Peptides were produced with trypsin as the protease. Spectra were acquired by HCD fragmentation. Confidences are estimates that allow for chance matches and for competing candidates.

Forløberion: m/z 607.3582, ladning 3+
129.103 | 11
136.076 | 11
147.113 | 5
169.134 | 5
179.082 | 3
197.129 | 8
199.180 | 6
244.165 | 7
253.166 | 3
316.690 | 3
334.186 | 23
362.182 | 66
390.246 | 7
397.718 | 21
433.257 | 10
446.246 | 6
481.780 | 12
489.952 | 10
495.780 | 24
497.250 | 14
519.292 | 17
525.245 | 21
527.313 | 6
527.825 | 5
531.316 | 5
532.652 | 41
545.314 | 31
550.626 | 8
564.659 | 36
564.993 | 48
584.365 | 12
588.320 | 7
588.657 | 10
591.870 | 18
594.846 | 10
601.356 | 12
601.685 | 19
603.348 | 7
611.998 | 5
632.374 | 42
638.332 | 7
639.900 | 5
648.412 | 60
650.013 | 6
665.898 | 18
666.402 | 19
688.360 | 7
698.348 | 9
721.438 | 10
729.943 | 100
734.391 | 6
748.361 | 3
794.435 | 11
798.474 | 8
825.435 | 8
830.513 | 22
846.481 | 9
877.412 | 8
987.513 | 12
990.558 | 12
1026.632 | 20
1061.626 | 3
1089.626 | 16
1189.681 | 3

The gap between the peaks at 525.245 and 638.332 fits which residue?
Observed 113.087, residue mass 113.084, matched to leucine or isoleucine (L/I).

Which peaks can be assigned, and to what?
y1-H2O+ 129.103 | Imm-Y 136.076 | y1+ 147.113 | a2+ 197.129 | y5++ 316.690 | a3+ 334.186 | b3+ 362.182 | y3+ 390.246 | b6++ 397.718 | YLR internal 433.257 | b7++ 446.246 | b8++ 495.780 | a4+ 497.250 | y4+ 519.292 | b4+ 525.245 | y13+++ 532.652 | b9++ 545.314 | y10++ 591.870 | b10++ 594.846 | parent-H2O+++ 601.356 | parent-NH3+++ 601.685 | y5+ 632.374 | b5+ 638.332 | y11-NH3++ 639.900 | y11++ 648.412 | y12-NH3++ 721.438 | y12++ 729.943 | b6+ 794.435 | y13++ 798.474 | y7+ 830.513 | b8+ 990.558 | y9+ 1026.632 | a9+ 1061.626 | b9+ 1089.626

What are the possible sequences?
[Gln->pyro-Glu]-QLHYLRPVVVLERSK [0.99]